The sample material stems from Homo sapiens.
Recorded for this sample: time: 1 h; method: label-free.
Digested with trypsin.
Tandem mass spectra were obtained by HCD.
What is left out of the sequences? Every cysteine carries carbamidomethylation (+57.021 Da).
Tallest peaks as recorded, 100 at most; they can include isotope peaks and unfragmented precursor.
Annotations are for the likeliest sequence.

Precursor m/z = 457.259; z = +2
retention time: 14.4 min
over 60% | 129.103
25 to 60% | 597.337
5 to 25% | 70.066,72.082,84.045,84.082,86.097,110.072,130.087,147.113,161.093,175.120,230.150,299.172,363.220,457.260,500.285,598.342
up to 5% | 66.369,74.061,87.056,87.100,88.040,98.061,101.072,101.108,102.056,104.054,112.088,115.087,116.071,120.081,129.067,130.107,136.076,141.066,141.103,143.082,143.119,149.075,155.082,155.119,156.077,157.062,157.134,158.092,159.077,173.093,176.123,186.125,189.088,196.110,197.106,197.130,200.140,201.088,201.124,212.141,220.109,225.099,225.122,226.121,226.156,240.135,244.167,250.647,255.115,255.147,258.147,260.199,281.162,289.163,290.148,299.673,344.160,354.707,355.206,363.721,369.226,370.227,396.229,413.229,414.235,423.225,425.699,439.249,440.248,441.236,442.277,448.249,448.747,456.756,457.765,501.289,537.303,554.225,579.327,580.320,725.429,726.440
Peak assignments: 70.07 (imm(P)) | 74.06 (imm(T)) | 84.08 (imm(K-NH3)) | 86.10 (imm(L/I)) | 87.10 (imm(L/I) iso1) | 88.04 (imm(D)) | 101.11 (imm(K)) | 112.09 (imm(R-NH3)) | 158.09 (y1-NH3) | 161.09 (a2) | 175.12 (y1) | 176.12 (y1 iso1) | 189.09 (b2) | 212.14 (internal TK-H2O) | 226.16 (internal KP) | 230.15 (internal TK) | 250.65 (y4^2+) | 290.15 (y2) | 299.17 (y5^2+) | 299.67 (y5^2+ iso1) | 354.71 (y6-NH3^2+) | 355.21 (y6-NH3^2+ iso1) | 363.22 (y6^2+) | 363.72 (y6^2+ iso1) | 396.23 (b4-H2O) | 423.23 (internal PPLD) | 448.75 (precursor-NH3^2+) | 457.26 (precursor^2+) | 457.77 (precursor^2+ iso1) | 500.29 (y4) | 501.29 (y4 iso1) | 579.33 (y5-H2O) | 597.34 (y5) | 598.34 (y5 iso1) | 725.43 (y6)
Putative peptide: STKPPLDR, 95%
Mods: none | Molecular formula: C39H68N12O13 | Theoretical neutral mass: 912.5029 Da | Matched intensity: 54% | Cleavages seen: 5 of 7 | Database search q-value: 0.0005 | Protein: Lymphocyte cytosolic protein 2 (LCP2, Q13094) | Location: 238-245 | Measured neutral mass: 912.503 Da | Stretches of unproven order: S1-T2, P5-L6